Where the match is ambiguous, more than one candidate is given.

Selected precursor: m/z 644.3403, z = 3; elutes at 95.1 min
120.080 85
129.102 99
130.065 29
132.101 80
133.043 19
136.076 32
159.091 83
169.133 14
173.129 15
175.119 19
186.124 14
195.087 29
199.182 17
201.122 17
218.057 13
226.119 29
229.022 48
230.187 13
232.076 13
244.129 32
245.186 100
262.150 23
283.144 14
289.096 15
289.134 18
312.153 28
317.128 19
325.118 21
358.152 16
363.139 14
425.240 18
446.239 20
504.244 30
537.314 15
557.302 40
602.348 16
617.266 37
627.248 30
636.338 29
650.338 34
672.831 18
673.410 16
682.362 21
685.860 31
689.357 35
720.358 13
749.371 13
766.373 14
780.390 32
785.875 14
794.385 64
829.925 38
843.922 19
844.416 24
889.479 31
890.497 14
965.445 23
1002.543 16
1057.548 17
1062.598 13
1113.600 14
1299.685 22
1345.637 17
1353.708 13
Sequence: KDPYGKPVDIWAC[Carbamidomethyl]GVIL (50%); or KDPYGKPVDLWAC[Carbamidomethyl]GVIL (50%)
Measured neutral mass: 1929.999 Da
What each peak is for the first candidate: 132.101: y(1), 133.043: imm(C(cam)), 136.076: imm(Y), 159.091: imm(W), 226.119: b(2)-H2O, 244.129: b(2), 245.186: y(2), 289.096: internal AC[Carbamidomethyl]G, 312.153: internal PVD, 317.128: internal C[Carbamidomethyl]GV, 425.240: internal PVDI, 446.239: internal PYGK, 504.244: b(4), 557.302: b(10)++, 650.338: b(11)++, 685.860: b(12)++, 689.357: b(6), 785.875: b(14)-NH3++, 794.385: b(14)++, 843.922: b(15)++, 844.416: b(15)++ M+1, 1113.600: b(10), 1299.685: b(11), 1353.708: b(12)-NH3

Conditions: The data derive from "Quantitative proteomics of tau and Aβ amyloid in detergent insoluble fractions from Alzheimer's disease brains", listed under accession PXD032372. Origin (species): Homo sapiens. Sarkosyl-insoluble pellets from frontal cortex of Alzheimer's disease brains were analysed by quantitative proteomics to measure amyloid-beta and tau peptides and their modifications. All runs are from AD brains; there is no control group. Sample details: material: frontal cortex; clinical group: Alzheimer's disease. For digestion, trypsin was used. Precursors were fragmented using HCD; instrument: Orbitrap Eclipse.